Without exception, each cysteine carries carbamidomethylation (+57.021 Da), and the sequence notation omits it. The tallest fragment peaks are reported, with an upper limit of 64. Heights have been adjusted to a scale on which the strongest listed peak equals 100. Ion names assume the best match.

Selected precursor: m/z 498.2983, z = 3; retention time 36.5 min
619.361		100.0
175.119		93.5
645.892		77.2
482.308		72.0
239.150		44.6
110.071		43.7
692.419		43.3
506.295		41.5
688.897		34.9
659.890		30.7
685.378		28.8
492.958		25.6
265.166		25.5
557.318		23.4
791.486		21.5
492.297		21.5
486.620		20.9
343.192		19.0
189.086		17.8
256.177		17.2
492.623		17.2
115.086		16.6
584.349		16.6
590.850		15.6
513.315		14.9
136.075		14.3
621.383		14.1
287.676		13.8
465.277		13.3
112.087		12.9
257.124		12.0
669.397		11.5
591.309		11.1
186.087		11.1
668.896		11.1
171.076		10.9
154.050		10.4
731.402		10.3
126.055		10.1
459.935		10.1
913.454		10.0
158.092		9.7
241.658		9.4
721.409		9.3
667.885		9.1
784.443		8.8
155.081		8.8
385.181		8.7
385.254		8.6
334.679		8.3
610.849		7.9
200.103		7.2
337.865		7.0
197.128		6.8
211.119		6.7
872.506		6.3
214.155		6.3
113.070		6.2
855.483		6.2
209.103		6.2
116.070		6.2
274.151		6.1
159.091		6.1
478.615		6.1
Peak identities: 175.119 (y1), 385.254 (y3), 482.308 (y4), 241.658 (y4^2+), 590.850 (y10^2+), 619.361 (y11^2+), 256.177 (b2), 557.318 (b5), 685.378 (b6), 343.192 (b6^2+), 784.443 (b7), 855.483 (b8), 506.295 (b9^2+), 659.890 (b12^2+), 158.092 (y1-NH3), 465.277 (y4-NH3), 621.383 (y5-NH3), 692.419 (y6-NH3), 791.486 (y7-NH3), 610.849 (y11-NH3^2+), 688.897 (y12-NH3^2+), 239.150 (b2-NH3), 334.679 (b6-NH3^2+), 492.297 (parent-H2O^3+), 492.623 (parent-NH3^3+), 155.081 (internal-GP), 112.087 (Imm-R-NH3), 492.958 (parent-NH3^3+ 13C)
Shortlist: {"VRGPFQVARPPLR": "50%", "VRGPFQVARPPIR": "50%"}
The sequence fits with Ile and with Leu.

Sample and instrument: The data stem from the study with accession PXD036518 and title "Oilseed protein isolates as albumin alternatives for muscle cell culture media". Sample details: organism: Brassica napus; material: rapeseed protein isolate; extract: alkaline extraction, acid precipitation, soluble at pH 7.2, ultrafiltration 3 kDa. Proteolytic enzyme: trypsin. Setup: Orbitrap Exploris 480, HCD.